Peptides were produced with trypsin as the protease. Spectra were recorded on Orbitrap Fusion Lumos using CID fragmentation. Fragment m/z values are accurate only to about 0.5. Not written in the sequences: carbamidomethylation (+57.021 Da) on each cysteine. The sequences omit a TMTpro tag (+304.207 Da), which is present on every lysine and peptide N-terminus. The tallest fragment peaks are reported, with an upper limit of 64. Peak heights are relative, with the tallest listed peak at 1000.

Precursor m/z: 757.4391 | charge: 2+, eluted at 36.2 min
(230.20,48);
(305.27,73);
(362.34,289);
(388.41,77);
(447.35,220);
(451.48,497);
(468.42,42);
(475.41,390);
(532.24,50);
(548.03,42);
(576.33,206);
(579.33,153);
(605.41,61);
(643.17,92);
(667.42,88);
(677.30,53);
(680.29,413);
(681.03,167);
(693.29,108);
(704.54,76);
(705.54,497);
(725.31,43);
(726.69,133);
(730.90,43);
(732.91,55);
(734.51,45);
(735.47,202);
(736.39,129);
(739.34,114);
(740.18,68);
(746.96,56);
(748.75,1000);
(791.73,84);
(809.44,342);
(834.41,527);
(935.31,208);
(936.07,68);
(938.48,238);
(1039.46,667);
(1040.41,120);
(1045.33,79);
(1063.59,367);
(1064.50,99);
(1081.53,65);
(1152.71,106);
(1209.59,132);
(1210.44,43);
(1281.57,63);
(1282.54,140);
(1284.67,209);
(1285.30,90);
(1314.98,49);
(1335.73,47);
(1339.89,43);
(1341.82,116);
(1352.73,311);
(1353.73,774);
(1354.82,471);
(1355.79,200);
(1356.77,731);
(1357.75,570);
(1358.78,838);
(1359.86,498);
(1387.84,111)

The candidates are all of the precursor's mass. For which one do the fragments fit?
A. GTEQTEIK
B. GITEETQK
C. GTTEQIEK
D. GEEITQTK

Candidate B. Matched ions (b and y): 6 for A, 14 for B, 7 for C and 9 for D.

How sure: 99%
Identified fragments: 362.34 (b1) | 447.35 (a2) | 451.48 (y1) | 475.41 (b2) | 576.33 (b3) | 579.33 (y2) | 677.30 (a4) | 680.29 (y3) | 705.54 (b4) | 748.75 (parent-H2O++) | 809.44 (y4) | 834.41 (b5) | 935.31 (b6) | 938.48 (y5) | 1039.46 (y6) | 1040.41 (y6 iso1) | 1045.33 (b7-H2O) | 1063.59 (b7) | 1064.50 (b7 iso1) | 1152.71 (y7)